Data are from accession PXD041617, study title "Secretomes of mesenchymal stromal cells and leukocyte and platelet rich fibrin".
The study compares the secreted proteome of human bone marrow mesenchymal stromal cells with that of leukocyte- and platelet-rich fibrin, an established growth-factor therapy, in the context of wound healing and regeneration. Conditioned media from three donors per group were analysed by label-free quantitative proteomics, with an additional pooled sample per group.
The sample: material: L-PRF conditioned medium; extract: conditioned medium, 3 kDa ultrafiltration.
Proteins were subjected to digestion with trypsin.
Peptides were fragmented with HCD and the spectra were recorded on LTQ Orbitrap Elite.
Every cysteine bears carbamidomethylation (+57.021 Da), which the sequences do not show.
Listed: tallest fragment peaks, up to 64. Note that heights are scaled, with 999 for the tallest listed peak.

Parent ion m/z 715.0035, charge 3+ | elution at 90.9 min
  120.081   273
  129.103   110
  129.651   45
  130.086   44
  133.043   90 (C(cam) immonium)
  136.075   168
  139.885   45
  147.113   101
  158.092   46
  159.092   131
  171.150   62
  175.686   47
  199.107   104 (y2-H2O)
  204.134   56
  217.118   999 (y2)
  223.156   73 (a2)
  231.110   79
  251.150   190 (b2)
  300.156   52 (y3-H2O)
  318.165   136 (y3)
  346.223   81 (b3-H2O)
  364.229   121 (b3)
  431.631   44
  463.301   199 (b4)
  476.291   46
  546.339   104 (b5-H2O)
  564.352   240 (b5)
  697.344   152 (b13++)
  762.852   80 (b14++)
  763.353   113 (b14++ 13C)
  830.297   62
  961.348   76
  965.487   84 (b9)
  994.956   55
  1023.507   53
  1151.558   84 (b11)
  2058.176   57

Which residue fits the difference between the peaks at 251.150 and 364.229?
They sit 113.079 apart, and that matches leucine or isoleucine (L/I) (residue mass 113.084).

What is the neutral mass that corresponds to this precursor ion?
2141.989 Da, the result of (m/z minus 1.00728) times 3.

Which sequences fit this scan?
HLIVTPSGCGEQNMIGMTPT
Est. probability: 0.99

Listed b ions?
b2, b3, b4, b5, b9, b11, b13 and b14.

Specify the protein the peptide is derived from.
Complement C3 (C3, P01024), residues 1002 to 1021.

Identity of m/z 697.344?
For m/z 697.344, the assignment is b13++: the first 13 residues (HLIVTPSGCGEQN), charge 2+.

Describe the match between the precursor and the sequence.
That is an error of -1.0 ppm, since the calculated m/z is 715.0042.